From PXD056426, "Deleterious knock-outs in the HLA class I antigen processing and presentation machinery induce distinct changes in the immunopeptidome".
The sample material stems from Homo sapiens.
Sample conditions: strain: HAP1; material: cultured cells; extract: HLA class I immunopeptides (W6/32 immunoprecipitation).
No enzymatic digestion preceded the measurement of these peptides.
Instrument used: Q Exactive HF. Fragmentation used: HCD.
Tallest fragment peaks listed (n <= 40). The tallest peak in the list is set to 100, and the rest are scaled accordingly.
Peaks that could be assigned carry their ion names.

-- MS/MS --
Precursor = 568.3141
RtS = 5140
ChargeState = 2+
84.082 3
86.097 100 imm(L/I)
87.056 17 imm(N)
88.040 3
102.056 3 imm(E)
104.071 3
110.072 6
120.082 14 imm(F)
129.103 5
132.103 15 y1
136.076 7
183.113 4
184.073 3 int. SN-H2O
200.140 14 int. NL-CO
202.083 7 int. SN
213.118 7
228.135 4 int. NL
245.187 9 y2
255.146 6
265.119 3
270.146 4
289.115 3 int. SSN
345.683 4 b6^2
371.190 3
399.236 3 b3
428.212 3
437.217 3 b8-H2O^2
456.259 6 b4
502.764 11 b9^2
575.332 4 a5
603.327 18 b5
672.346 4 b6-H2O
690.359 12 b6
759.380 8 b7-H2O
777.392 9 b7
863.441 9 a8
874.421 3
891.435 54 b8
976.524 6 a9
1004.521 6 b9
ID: RELGFSSNLL
Reliability: 0.99
Elemental formula: C50H82N14O16 | Precursor mass error: +9.1 ppm | Species: Homo sapiens | Observed mass: 1134.614 Da